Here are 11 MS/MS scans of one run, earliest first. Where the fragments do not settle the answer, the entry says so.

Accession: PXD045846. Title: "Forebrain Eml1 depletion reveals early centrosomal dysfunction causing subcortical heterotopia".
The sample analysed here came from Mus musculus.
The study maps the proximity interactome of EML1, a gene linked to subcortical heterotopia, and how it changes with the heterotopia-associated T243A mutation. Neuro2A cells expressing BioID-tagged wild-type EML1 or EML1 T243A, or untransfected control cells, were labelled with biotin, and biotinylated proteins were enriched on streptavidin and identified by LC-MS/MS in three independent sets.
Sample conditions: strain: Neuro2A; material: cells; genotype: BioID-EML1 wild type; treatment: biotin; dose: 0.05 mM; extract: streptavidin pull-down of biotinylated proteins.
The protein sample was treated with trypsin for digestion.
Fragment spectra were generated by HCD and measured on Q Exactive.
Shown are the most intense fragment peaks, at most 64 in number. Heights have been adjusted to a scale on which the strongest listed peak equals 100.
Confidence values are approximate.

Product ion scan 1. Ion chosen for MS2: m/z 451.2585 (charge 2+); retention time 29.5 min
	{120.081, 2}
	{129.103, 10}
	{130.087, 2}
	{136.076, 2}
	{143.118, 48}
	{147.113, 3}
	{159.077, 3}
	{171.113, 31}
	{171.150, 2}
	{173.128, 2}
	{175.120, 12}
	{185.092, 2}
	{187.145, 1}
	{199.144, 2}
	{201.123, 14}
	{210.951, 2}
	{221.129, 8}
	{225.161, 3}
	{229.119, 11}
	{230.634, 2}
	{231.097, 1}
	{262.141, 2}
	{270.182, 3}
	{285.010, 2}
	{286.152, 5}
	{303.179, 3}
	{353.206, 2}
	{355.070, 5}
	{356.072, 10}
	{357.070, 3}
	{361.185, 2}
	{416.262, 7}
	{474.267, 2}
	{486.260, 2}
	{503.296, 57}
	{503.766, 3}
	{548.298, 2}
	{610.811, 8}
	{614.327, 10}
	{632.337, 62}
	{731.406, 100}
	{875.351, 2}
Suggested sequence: GIIDSQIR
Certainty: about even, 60%
Also possible: something else - about even, 40%
Measured neutral mass: 900.502 Da
Ion assignments:
175.120: y1 +R
416.262: y3 +QI
503.296: y4 +S
731.406: y6 +ID
171.113: b2 +GI
486.260: b5 +IDS
614.327: b6 +Q
143.118: a2
201.123: internal ID-CO
229.119: internal ID

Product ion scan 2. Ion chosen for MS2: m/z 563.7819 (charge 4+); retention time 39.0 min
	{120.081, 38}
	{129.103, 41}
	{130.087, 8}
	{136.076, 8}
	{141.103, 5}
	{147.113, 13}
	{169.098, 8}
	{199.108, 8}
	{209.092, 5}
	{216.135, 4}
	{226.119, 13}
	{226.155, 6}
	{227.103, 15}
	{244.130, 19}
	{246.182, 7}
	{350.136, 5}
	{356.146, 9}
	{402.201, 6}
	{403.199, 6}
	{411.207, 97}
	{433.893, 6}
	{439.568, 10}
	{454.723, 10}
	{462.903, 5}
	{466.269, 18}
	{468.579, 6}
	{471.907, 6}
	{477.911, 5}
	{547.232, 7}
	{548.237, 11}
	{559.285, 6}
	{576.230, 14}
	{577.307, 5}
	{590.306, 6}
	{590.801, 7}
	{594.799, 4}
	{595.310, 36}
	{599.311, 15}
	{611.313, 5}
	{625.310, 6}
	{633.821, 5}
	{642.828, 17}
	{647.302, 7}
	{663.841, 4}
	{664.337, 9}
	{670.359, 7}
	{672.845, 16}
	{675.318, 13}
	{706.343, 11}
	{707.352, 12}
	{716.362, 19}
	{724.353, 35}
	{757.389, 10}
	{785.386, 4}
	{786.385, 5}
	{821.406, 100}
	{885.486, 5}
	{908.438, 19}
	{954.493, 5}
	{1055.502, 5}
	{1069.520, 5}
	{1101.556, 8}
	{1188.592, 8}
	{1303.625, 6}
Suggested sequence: KN[Deamidated]SESKPKEPAFSPEEGYVK
Certainty: almost certain, 98%
Cleavages seen: 10 of 19 | Species: Mus musculus | Measured neutral mass: 2251.098 Da
Ion assignments:
147.113: y1 +K
246.182: y2 +V
466.269: y4 +GY
595.310: y5 +E
724.353: y6 +E
821.406: y7 +P
411.207: y7²⁺
908.438: y8 +S
454.723: y8²⁺
1055.502: y9 +F
244.130: b2 +KN[Deamidated]
547.232: b5 +SES
599.311: b11²⁺
672.845: b12²⁺ +F
716.362: b13²⁺ +S
477.911: b13³⁺
129.103: y1-H2O
130.087: y1-NH3
706.343: y6-H2O
402.201: y7-H2O²⁺
226.119: b2-H2O
227.103: b2-NH3
590.306: b11-H2O²⁺
590.801: b11-NH3²⁺
663.841: b12-H2O²⁺
664.337: b12-NH3²⁺
707.352: b13-H2O²⁺
216.135: a2
559.285: precursor-H2O⁴⁺
141.103: internal PA-CO
169.098: internal PA
226.155: internal KP
350.136: internal EGY
356.146: internal PEE
403.199: internal PAFS
576.230: internal PEEGY
670.359: internal PKEPAF
120.081: immonium F
136.076: immonium Y

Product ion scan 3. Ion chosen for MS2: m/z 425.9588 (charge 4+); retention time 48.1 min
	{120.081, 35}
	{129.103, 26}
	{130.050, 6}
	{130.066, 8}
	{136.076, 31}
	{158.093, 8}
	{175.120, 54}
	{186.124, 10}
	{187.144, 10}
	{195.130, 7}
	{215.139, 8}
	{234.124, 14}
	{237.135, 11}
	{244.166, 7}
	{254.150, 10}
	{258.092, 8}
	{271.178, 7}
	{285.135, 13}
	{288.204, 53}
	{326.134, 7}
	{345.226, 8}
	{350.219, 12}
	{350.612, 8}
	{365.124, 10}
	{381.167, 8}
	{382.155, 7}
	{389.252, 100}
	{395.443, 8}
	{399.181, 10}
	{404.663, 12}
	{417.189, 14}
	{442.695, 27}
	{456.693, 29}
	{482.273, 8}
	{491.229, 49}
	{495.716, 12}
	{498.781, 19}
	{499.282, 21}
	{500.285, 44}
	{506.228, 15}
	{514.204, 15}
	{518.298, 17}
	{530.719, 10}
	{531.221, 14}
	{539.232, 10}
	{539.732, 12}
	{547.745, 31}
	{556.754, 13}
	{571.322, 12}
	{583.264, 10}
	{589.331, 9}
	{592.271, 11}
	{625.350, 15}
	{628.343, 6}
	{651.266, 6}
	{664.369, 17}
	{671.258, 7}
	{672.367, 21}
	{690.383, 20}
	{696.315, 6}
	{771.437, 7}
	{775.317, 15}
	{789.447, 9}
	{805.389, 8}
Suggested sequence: NFHN[Deamidated]NFHVTAETLR
Certainty: more likely than not, 65%
Also possible: N[Deamidated]FHNNFHVTAETLR - less likely, 15%; NFHNN[Deamidated]FHVTAETLR - less likely, 15%
The peaks do not settle the modification site.
Measured neutral mass: 1699.806 Da
Ion assignments, taking the likeliest candidate:
175.120: y1 +R
288.204: y2 +L
389.252: y3 +T
195.130: y3²⁺
518.298: y4 +E
589.331: y5 +A
690.383: y6 +T
789.447: y7 +V
399.181: b3 +NFH
514.204: b4 +N[Deamidated]
775.317: b6 +NF
456.693: b7²⁺ +H
506.228: b8²⁺ +V
556.754: b9²⁺ +T
592.271: b10²⁺ +A
158.093: y1-NH3
271.178: y2-NH3
186.124: y3-H2O²⁺
500.285: y4-H2O
571.322: y5-H2O
672.367: y6-H2O
771.437: y7-H2O
381.167: b3-H2O
382.155: b3-NH3
547.745: b9-H2O²⁺
583.264: b10-H2O²⁺
234.124: a2
187.144: internal TL-CO
215.139: internal TL
237.135: internal HV
285.135: internal FH
120.081: immonium F

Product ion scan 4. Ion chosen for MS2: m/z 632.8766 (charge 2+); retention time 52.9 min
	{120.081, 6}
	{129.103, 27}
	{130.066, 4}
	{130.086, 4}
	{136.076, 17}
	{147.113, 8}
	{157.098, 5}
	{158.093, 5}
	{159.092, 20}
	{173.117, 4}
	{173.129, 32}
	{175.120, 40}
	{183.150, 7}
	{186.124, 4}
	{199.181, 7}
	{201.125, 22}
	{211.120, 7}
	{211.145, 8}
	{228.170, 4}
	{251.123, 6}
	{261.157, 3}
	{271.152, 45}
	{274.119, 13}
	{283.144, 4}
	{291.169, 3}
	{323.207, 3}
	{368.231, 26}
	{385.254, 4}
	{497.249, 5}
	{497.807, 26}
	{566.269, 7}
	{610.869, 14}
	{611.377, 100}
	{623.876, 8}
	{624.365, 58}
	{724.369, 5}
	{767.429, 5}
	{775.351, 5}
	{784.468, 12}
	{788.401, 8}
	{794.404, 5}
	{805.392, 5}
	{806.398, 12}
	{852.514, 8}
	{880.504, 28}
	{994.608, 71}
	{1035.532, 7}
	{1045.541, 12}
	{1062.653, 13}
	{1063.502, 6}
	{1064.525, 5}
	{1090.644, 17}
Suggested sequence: [Carbamyl]-ARPLGQTLPLR
Certainty: more likely than not, 65%
Also possible: something else - less likely, 35%
Measured neutral mass: 1263.739 Da
Ion assignments:
175.120: y1 +R
385.254: y3 +PL
784.468: y7
994.608: y9 +PL
497.807: y9²⁺
271.152: b2 +[Carbamyl]-AR
880.504: b8
1090.644: b10 +PL
158.093: y1-NH3
368.231: y3-NH3
852.514: a8
623.876: precursor-H2O²⁺
624.365: precursor-NH3²⁺
183.150: internal PL-CO
211.145: internal PL

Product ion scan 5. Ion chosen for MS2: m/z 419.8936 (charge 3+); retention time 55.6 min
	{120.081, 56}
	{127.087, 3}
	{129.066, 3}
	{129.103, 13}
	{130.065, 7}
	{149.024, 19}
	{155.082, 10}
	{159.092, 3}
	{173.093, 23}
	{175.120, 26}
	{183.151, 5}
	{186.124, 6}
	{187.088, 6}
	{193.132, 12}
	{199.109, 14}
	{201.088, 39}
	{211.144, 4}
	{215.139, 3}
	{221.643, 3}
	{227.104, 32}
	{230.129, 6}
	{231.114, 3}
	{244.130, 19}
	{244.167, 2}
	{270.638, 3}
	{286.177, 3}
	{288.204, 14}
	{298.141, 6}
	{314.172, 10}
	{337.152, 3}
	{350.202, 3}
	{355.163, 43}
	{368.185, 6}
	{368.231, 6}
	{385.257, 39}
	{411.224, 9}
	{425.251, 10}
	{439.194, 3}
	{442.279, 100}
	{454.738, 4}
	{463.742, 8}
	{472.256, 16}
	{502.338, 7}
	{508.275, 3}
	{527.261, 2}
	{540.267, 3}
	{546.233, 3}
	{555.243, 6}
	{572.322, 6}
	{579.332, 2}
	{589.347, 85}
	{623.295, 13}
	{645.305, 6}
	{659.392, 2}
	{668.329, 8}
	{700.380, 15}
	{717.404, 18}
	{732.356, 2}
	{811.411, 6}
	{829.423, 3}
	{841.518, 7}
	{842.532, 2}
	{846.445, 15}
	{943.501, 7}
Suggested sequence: AEIPEQFGPIR as its M+1 isotope
Certainty: almost certain, 99%
Cleavages seen: 9 of 10 | Species: Mus musculus | Measured neutral mass: 1256.659 Da (M+1 peak)
Ion assignments:
175.120: y1 +R
288.204: y2 +I
385.257: y3 +P
193.132: y3²⁺
442.279: y4 +G
221.643: y4²⁺
589.347: y5 +F
717.404: y6 +Q
846.445: y7 +E
943.501: y8 +P
472.256: y8²⁺
201.088: b2 +AE
314.172: b3 +I
411.224: b4 +P
540.267: b5 +E
668.329: b6 +Q
368.231: y3-NH3
425.251: y4-NH3
572.322: y5-NH3
700.380: y6-NH3
829.423: y7-NH3
463.742: y8-NH3²⁺
173.093: a2
286.177: a3
127.087: internal GP-CO
155.082: internal GP
183.151: internal IP-CO
199.109: internal PE-CO
211.144: internal IP
227.104: internal PE
337.152: internal PEQ-H2O
355.163: internal PEQ
120.081: immonium F

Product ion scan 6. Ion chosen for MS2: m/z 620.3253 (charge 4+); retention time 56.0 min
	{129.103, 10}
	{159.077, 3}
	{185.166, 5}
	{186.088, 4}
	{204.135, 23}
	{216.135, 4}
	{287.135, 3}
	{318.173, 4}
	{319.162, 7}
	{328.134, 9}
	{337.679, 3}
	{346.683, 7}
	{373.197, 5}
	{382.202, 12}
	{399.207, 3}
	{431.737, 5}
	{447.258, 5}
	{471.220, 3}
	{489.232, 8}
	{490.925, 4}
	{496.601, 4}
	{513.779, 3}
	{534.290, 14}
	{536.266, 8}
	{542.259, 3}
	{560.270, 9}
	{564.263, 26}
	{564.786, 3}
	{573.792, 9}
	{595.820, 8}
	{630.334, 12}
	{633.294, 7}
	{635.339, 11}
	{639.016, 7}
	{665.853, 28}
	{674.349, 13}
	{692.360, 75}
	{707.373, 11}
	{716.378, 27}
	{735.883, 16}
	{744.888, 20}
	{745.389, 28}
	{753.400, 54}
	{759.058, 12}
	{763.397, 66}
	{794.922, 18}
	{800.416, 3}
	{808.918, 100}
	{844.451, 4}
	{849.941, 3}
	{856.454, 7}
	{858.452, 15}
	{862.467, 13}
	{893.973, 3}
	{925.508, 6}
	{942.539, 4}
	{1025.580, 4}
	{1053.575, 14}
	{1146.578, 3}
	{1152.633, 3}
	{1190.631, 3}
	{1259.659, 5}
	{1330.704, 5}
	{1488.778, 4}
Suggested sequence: C[Pyro-carbamidomethyl]LAVHPDRITIATGQVAGTSKDGK
Certainty: more likely than not, 70%
Also possible: something else - less likely, 30%
Measured neutral mass: 2477.272 Da
Ion assignments:
204.135: y2 +GK
319.162: y3 +D
447.258: y4 +K
534.290: y5 +S
635.339: y6 +T
318.173: y6²⁺
692.360: y7 +G
346.683: y7²⁺
763.397: y8 +A
382.202: y8²⁺
862.467: y9 +V
431.737: y9²⁺
639.016: y19³⁺
328.134: b3 +C[Pyro-carbamidomethyl]LA
564.263: b5 +VH
1146.578: b10
573.792: b10²⁺
1259.659: b11 +I
630.334: b11²⁺
1330.704: b12 +A
665.853: b12²⁺
716.378: b13²⁺ +T
1488.778: b14 +G
744.888: b14²⁺
808.918: b15²⁺ +Q
858.452: b16²⁺ +V
893.973: b17²⁺ +A
759.058: b22³⁺
129.103: y1-H2O
674.349: y7-H2O
337.679: y7-H2O²⁺
745.389: y8-H2O
373.197: y8-H2O²⁺
844.451: y9-H2O
564.786: b10-H2O²⁺
707.373: b13-H2O²⁺
735.883: b14-H2O²⁺
849.941: b16-NH3²⁺
536.266: a5
159.077: internal TG
186.088: internal GQ
216.135: internal SK
287.135: internal TGQ

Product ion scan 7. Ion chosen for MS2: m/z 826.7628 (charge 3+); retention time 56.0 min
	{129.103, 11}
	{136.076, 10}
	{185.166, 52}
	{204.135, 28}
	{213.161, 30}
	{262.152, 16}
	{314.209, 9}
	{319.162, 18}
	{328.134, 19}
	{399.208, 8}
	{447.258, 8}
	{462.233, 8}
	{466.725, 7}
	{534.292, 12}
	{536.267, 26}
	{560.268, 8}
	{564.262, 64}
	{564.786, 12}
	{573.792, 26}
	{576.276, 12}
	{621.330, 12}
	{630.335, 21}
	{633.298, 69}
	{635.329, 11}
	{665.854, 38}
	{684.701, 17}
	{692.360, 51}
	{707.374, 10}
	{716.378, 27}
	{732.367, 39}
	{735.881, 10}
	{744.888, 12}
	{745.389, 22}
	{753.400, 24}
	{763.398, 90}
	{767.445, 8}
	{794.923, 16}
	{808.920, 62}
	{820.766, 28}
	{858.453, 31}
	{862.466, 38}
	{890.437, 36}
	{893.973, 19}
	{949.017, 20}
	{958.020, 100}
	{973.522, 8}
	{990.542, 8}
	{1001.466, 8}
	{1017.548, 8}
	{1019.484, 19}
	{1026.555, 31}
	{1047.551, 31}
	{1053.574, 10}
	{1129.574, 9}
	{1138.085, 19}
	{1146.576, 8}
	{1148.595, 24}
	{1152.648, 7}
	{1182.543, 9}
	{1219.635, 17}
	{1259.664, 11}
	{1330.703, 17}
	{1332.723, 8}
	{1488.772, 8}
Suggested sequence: C[Pyro-carbamidomethyl]LAVHPDRITIATGQVAGTSKDGK
Certainty: more likely than not, 70%
Also possible: something else - less likely, 30%
Measured neutral mass: 2477.267 Da
Ion assignments:
204.135: y2 +GK
319.162: y3 +D
447.258: y4 +K
534.292: y5 +S
692.360: y7 +GT
763.398: y8 +A
862.466: y9 +V
1047.551: y11 +GQ
1148.595: y12 +T
1219.635: y13 +A
1332.723: y14 +I
958.020: y19²⁺
1026.555: y20²⁺ +H
328.134: b3 +C[Pyro-carbamidomethyl]LA
564.262: b5 +VH
466.725: b8²⁺ +PDR
1146.576: b10 +IT
573.792: b10²⁺
1259.664: b11 +I
630.335: b11²⁺
1330.703: b12 +A
665.854: b12²⁺
716.378: b13²⁺ +T
1488.772: b14 +G
744.888: b14²⁺
808.920: b15²⁺ +Q
858.453: b16²⁺ +V
893.973: b17²⁺ +A
1138.085: b22²⁺
129.103: y1-H2O
745.389: y8-H2O
949.017: y19-H2O²⁺
1017.548: y20-H2O²⁺
564.786: b10-H2O²⁺
621.330: b11-H2O²⁺
707.374: b13-H2O²⁺
735.881: b14-H2O²⁺
1129.574: b22-NH3²⁺
536.267: a5
820.766: precursor-H2O³⁺

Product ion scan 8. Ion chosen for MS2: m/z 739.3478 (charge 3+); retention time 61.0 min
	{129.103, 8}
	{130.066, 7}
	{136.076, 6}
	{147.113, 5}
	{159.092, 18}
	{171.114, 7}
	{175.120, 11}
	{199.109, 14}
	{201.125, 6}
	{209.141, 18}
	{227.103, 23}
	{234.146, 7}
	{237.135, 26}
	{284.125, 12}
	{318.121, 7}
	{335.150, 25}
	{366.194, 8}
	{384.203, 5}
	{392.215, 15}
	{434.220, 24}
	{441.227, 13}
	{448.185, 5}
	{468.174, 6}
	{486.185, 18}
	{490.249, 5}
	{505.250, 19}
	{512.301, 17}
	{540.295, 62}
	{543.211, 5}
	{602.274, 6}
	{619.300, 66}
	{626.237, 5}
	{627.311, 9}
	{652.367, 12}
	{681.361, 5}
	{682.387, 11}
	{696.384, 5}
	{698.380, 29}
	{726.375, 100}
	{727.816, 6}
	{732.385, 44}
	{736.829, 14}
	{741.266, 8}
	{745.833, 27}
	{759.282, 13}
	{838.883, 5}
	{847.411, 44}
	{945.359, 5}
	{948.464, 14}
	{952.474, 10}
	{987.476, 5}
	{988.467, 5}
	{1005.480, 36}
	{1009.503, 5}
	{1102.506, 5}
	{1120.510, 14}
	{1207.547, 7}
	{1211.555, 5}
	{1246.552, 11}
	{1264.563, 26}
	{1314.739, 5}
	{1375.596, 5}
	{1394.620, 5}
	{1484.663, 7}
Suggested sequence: HVFGVWPEGSDGTDINAVC[Carbamidomethyl]R
Certainty: almost certain, 99%
Cleavages seen: 16 of 19 | Species: Mus musculus | Measured neutral mass: 2215.022 Da
Ion assignments:
175.120: y1 +R
335.150: y2 +C[Carbamidomethyl]
434.220: y3 +V
619.300: y5 +NA
732.385: y6 +I
847.411: y7 +D
948.464: y8 +T
1005.480: y9 +G
1120.510: y10 +D
1207.547: y11 +S
1264.563: y12 +G
745.833: y14²⁺ +PE
838.883: y15²⁺ +W
237.135: b2 +HV
384.203: b3 +F
441.227: b4 +G
540.295: b5 +V
726.375: b6 +W
952.474: b8 +PE
1009.503: b9 +G
1211.555: b11 +SD
1484.663: b14 +GTD
318.121: y2-NH3
602.274: y5-NH3
987.476: y9-H2O
1102.506: y10-H2O
1246.552: y12-H2O
1375.596: y13-H2O
736.829: y14-H2O²⁺
366.194: b3-H2O
209.141: a2
512.301: a5
698.380: a6
171.114: internal AV
199.109: internal PE-CO
227.103: internal PE
284.125: internal PEG
486.185: internal PEGSD
490.249: internal FGVW
543.211: internal PEGSDG
159.092: immonium W

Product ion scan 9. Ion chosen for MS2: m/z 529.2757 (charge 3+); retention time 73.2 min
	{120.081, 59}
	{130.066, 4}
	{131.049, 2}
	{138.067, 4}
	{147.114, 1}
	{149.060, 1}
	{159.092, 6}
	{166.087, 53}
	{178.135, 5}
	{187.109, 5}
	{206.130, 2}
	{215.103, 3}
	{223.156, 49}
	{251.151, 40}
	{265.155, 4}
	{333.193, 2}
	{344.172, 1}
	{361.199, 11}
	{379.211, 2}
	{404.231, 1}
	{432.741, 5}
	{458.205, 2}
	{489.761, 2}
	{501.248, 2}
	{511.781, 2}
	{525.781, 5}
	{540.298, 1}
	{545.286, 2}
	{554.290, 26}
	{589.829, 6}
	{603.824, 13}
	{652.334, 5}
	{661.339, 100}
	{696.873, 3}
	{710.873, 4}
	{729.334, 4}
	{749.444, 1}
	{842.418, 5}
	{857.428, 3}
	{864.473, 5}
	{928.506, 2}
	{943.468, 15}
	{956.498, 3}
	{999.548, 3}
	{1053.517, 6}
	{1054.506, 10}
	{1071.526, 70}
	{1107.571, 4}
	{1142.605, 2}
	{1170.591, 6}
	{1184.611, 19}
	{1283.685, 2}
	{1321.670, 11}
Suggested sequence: HIQTLRDWGVDVF
Certainty: almost certain, 99%
Cleavages seen: 9 of 12 | Species: Escherichia coli | Measured neutral mass: 1584.805 Da
Ion assignments:
166.087: y1 +F
265.155: y2 +V
251.151: b2 +HI
379.211: b3 +Q
749.444: b6 +TLR
864.473: b7 +D
432.741: b7²⁺
525.781: b8²⁺ +W
1107.571: b9 +G
554.290: b9²⁺
603.824: b10²⁺ +V
1321.670: b11 +D
661.339: b11²⁺
710.873: b12²⁺ +V
361.199: b3-H2O
545.286: b9-H2O²⁺
652.334: b11-H2O²⁺
223.156: a2
187.109: internal VD-CO
215.103: internal VD
458.205: internal DWGV
120.081: immonium F
159.092: immonium W

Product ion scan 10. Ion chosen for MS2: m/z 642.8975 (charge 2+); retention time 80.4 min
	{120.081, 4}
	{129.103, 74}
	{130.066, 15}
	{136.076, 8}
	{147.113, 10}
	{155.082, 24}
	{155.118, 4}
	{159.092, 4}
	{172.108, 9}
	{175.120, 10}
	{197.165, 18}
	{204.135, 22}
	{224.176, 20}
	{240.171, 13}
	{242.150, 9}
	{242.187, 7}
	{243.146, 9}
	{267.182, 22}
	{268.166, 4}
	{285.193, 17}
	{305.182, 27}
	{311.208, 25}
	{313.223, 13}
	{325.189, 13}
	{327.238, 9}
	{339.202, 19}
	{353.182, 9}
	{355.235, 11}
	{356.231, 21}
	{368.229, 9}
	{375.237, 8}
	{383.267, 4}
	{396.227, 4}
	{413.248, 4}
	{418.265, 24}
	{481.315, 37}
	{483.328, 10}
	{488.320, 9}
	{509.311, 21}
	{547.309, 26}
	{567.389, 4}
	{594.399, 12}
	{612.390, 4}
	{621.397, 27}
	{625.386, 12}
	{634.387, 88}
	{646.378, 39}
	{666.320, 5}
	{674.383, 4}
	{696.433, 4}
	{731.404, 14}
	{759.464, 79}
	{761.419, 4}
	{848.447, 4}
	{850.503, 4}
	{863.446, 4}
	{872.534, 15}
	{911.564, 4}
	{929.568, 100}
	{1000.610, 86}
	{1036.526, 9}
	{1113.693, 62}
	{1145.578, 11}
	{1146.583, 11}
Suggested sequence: [Carbamyl]-KLAGILVELTGK
Certainty: about even, 50%
Also possible: K[Carbamyl]LAGILVELTGK - about even, 40%
The peaks do not settle the modification site.
Species: Escherichia coli | Measured neutral mass: 1283.780 Da
Ion assignments, taking the likeliest candidate:
147.113: y1 +K
204.135: y2 +G
305.182: y3 +T
418.265: y4 +L
547.309: y5 +E
646.378: y6 +V
759.464: y7 +L
872.534: y8 +I
929.568: y9 +G
1000.610: y10 +A
1113.693: y11 +L
172.108: b1 +[Carbamyl]-K
285.193: b2 +L
356.231: b3 +A
413.248: b4 +G
129.103: y1-H2O
911.564: y9-H2O
267.182: b2-H2O
268.166: b2-NH3
339.202: b3-NH3
396.227: b4-NH3
509.311: b5-NH3
311.208: b6-H2O²⁺
850.503: b8-NH3
634.387: precursor-NH3²⁺
242.150: internal LAG
355.235: internal LAGI
383.267: internal GILV

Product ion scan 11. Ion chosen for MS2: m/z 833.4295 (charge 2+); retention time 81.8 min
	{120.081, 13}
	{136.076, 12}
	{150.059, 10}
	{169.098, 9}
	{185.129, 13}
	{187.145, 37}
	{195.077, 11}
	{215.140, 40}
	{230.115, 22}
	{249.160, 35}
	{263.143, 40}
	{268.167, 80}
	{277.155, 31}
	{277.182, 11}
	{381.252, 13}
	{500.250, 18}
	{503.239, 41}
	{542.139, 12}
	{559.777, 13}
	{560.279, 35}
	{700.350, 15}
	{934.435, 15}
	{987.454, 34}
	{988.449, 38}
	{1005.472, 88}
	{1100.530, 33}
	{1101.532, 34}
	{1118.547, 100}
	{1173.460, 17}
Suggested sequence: TQGNVFATDAILATLM
Certainty: highly likely, 90%
Cleavages seen: 7 of 15 | Species: Mus musculus | Measured neutral mass: 1664.844 Da
Ion assignments:
150.059: y1 +M
263.143: y2 +L
230.115: b2 +TQ
500.250: b5 +GNV
934.435: b9
1005.472: b10 +A
1118.547: b11 +I
700.350: b7-H2O
987.454: b10-H2O
988.449: b10-NH3
1100.530: b11-H2O
1101.532: b11-NH3
185.129: internal AI
187.145: internal TL-CO
215.140: internal TL
120.081: immonium F